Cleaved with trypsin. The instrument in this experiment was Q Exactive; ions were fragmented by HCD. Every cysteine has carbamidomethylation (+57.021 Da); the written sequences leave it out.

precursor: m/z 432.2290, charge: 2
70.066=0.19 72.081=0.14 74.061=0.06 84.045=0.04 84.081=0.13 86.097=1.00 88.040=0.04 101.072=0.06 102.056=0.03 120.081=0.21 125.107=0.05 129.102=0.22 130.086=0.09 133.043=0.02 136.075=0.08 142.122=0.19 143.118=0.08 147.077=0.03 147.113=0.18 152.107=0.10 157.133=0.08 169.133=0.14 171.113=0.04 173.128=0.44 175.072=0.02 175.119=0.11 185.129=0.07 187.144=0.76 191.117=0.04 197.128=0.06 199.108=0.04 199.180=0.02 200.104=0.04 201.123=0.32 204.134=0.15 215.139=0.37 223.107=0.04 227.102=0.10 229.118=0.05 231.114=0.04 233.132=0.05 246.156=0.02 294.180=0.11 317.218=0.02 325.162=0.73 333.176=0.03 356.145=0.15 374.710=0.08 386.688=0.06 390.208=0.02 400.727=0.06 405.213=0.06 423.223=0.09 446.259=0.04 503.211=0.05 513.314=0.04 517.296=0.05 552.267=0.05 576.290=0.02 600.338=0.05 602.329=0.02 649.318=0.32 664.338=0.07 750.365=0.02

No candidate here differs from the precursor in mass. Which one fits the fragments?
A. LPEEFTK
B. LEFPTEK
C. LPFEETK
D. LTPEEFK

D, sequence LTPEEFK. b and y ion matches: 2 for A, 3 for B, 2 for C and 8 for D.

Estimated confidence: 0.99
Interpreted peaks:
70.066  Imm-P
74.061  Imm-T
84.045  Imm-E-H2O
84.081  Imm-K-NH3
86.097  Imm-L/I
102.056  Imm-E
120.081  Imm-F
129.102  y1-H2O
130.086  y1-NH3
147.113  y1
171.113  internal-TP-CO
187.144  a2
197.128  b2-H2O
199.108  internal-TP
215.139  b2
227.102  internal-PE
294.180  y2
325.162  y5^2
356.145  internal-PEE
405.213  y3-H2O
423.223  y3
503.211  internal-PEEF
552.267  y4
649.318  y5
750.365  y6